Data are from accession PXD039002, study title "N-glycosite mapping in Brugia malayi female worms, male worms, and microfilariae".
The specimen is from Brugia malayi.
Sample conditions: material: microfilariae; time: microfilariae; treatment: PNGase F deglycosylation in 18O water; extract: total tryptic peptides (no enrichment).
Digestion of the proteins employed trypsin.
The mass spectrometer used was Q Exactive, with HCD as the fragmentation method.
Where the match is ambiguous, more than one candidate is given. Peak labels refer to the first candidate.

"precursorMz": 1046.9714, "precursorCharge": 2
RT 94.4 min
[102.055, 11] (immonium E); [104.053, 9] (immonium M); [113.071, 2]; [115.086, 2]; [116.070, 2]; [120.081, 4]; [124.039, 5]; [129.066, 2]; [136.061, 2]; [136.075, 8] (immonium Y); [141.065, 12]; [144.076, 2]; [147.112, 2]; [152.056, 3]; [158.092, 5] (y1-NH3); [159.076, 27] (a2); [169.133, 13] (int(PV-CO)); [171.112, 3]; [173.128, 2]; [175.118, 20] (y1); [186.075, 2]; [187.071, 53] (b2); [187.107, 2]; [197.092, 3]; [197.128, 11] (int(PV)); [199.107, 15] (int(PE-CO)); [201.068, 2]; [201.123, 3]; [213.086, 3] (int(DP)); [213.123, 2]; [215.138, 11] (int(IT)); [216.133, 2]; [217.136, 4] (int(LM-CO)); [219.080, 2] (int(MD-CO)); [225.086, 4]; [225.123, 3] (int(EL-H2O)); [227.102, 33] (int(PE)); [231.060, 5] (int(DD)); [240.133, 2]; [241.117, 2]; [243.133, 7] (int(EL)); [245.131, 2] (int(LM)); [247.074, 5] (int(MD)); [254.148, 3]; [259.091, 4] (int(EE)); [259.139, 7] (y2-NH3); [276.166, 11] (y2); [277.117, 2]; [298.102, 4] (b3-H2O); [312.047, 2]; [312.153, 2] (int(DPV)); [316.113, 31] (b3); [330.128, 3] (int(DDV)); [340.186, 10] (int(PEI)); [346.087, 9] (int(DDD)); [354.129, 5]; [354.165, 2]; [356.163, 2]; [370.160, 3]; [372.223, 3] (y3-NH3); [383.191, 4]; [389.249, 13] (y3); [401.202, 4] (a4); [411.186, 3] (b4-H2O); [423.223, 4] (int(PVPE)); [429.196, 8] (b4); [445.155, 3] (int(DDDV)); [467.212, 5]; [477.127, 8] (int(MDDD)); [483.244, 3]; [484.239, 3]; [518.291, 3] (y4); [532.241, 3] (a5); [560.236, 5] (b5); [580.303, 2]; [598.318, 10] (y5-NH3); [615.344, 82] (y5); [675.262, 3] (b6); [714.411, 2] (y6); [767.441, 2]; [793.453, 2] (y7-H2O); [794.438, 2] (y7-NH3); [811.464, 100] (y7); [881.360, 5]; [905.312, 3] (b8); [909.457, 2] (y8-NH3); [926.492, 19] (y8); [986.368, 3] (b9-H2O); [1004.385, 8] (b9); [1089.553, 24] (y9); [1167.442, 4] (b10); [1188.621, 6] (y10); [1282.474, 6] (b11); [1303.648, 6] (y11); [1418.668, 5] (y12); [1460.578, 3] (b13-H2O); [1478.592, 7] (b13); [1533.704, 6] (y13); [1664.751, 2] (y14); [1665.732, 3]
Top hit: GEELMDDDVYDPVPEITR, firm
Modified residues: none
Elemental formula: C89H137N21O35S
Monoisotopic mass: 2091.9307 Da
Mass error: -1.2 ppm
Explained intensity: 86%
Bond coverage: 16 of 17
Protein: vesicle-fusing ATPase (Bm1994, A0A0J9XXY9)
Location: 726-743
Observed mass: 2091.928 Da
Residues whose order the peaks leave open: G1-E2